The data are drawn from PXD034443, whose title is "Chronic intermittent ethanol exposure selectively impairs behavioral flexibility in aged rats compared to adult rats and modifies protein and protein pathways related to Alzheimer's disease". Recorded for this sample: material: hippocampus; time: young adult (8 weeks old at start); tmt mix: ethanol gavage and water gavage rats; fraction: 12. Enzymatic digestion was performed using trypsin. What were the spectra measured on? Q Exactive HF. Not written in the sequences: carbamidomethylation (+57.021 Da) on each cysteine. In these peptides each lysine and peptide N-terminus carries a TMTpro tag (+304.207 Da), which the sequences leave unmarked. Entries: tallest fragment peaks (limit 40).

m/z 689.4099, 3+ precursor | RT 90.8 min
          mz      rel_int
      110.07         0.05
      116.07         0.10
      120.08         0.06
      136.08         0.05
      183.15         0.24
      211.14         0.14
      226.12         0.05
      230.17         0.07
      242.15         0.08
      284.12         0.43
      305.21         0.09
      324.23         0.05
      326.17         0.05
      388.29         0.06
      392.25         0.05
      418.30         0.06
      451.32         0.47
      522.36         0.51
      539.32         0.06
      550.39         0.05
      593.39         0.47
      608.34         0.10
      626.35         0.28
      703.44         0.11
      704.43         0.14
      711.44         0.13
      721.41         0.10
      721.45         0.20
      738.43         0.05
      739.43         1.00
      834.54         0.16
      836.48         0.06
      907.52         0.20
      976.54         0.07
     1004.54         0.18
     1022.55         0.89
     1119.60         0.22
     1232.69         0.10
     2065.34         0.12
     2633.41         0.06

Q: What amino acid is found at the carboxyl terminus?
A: Lysine [K].

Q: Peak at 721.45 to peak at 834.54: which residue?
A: The step is 113.09; leucine or isoleucine (L/I) has residue mass 113.08 and matches it.

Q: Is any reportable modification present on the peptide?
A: No reportable modification.

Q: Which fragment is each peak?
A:
| m/z | ion |
|---|---|
| 451.32 | y1 |
| 522.36 | y2 |
| 593.39 | y3 |
| 721.45 | y4 |
| 834.54 | y5 |
| 392.25 | b1 |
| 539.32 | b2 |
| 626.35 | b3 |
| 739.43 | b4 |
| 836.48 | b5 |
| 907.52 | b6 |
| 1022.55 | b7 |
| 1119.60 | b8 |
| 1232.69 | b9 |
| 703.44 | y4-H2O |
| 704.43 | y4-NH3 |
| 608.34 | b3-H2O |
| 721.41 | b4-H2O |
| 1004.54 | b7-H2O |
| 711.44 | a4 |
| 183.15 | internal-LP-CO |
| 211.14 | internal-LP |
| 242.15 | internal-LQ |
| 284.12 | internal-PAD |
| 324.23 | internal-PIL |
| 326.17 | internal-DPI |
| 120.08 | imm(F) |
| 305.21 | tag ion |

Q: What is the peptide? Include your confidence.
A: SFSLPADPILQAAK
Probability: 99%
Other contenders: -

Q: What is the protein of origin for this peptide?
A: Protein phosphatase 1, regulatory subunit 3G (Ppp1r3g, A0ABK0LMU7), residues 79 to 92.

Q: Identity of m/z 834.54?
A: The signal at m/z 834.54 is annotated y5: the last 5 residues (LQAAK), charge 1+.

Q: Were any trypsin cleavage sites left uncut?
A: Missed cleavages: none.

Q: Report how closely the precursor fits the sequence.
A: We calculate m/z 689.4096, so the error is +0.5 ppm.